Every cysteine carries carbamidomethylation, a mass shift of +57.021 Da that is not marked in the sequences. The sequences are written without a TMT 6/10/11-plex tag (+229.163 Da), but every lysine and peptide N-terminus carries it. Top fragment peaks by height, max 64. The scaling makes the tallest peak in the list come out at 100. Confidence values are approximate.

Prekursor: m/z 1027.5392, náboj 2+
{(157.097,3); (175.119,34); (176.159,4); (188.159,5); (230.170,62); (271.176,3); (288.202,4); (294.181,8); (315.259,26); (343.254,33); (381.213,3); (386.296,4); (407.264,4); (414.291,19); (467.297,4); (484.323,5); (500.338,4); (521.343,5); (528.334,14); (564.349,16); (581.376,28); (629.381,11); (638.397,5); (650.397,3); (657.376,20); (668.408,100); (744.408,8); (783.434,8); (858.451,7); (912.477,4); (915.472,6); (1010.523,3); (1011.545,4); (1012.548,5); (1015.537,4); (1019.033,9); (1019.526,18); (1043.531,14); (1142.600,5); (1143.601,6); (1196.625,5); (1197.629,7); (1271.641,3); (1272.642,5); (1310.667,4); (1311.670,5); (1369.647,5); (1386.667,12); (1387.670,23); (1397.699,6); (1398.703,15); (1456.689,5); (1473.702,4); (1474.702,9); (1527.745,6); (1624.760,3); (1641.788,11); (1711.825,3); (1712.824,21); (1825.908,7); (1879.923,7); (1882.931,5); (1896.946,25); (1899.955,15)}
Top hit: LANESNGQVEDSPPVIR (confidence 99%)
Formula: C84[13C]4H145N24[15N]O31 | Calculated mass: 2053.0643 Da | Matched intensity: 76% | Backbone bonds with an ion: 15 of 16 | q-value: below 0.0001 | From protein: Myosin heavy chain 95F (jar, Q01989) | Position in protein: 1015-1031 | Species: Drosophila melanogaster | Precursor neutral mass: 2053.064 Da | Stretches of unproven order: P14-V15
Peak annotations: 668.408 y6, 230.170 whole tag, 175.119 y1, 343.254 b1, 581.376 y5, 315.259 a1, 657.376 b4, 414.291 b2, 1019.526 p-17^2 M+1, 564.349 y5-17, 528.334 b3, 1043.531 b8, 1386.667 b11, 629.381 a4, 1019.033 p-17^2, 744.408 b5, 294.181 int. PPV, 783.434 y7, 858.451 b6, 1197.629 y11 M+1, 1143.601 b9 M+1, 1397.699 y13, 915.472 b7, 1142.600 b9, 1196.625 y11, 484.323 y4, 1272.642 b10 M+1, 1369.647 b11-17, 1012.548 y9 M+1, 1311.670 y12 M+1, 1015.537 a8, 288.202 y2, 912.477 y8, 386.296 a2, 1473.702 b12, 500.338 a3, 1011.545 y9, 407.264 int. PPVI, 467.297 y4-17, 1310.667 y12, 1271.641 b10, 1711.825 y16, 381.213 int. SPPV, 650.397 y6-18, 271.176 y2-17

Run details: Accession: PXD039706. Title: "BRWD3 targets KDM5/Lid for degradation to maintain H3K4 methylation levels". Biological source: Drosophila melanogaster. Sample conditions: material: embryos; time: 18-24 h after egg laying; extract: anti-HA immunoprecipitation; mixed conditions: BRWD3-HA IP and Oregon-R control IP, 3 replicates each. The digest was prepared with trypsin. Setup: Orbitrap Fusion, HCD.